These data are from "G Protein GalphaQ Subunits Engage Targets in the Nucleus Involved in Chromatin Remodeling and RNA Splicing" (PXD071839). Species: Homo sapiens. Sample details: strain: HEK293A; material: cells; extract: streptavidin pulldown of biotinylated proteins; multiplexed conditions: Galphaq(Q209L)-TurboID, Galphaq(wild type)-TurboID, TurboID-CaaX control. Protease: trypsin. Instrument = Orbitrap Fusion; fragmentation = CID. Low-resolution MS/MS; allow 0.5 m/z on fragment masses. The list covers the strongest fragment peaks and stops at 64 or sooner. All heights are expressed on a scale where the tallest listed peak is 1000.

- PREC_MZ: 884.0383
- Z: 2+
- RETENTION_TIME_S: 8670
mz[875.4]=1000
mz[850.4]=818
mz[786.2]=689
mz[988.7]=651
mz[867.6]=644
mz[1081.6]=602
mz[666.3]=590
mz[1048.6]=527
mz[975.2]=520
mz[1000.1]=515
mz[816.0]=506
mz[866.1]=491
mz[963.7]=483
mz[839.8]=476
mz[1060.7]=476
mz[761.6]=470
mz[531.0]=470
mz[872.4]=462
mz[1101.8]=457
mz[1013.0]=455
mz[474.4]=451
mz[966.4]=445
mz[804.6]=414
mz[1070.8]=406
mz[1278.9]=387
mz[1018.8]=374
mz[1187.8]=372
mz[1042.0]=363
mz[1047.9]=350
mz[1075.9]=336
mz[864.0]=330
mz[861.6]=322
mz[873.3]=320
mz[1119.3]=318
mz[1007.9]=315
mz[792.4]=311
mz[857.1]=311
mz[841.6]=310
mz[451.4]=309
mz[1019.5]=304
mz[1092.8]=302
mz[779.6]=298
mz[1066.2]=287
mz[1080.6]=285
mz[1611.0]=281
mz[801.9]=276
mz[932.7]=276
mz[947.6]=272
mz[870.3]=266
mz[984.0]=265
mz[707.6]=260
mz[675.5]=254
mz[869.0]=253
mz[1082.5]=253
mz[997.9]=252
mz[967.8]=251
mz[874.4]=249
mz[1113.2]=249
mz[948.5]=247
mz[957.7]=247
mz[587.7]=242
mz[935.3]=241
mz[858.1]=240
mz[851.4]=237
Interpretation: (tmtpro)-ALWEALLNTK(tmtpro) [99%]
Modifications: a TMTpro tag on the N-terminus and a TMTpro tag on K10 | Monoisotopic mass: 1766.0588 Da | Explained intensity: 18% | Bond coverage: 6 of 9 | Protein match: Sec1 family domain-containing protein 2 (SCFD2, Q8WU76) | Species: Homo sapiens | Observed mass: 1766.062 Da
Peak identities:
y1+ 451.4
b3+ 675.5
y4+ 779.6
b4+ 804.6
precursor-H2O++ 875.4
y6+ 963.7
b6+ 988.7
y7+ 1092.8
b7+ 1101.8
y8+ 1278.9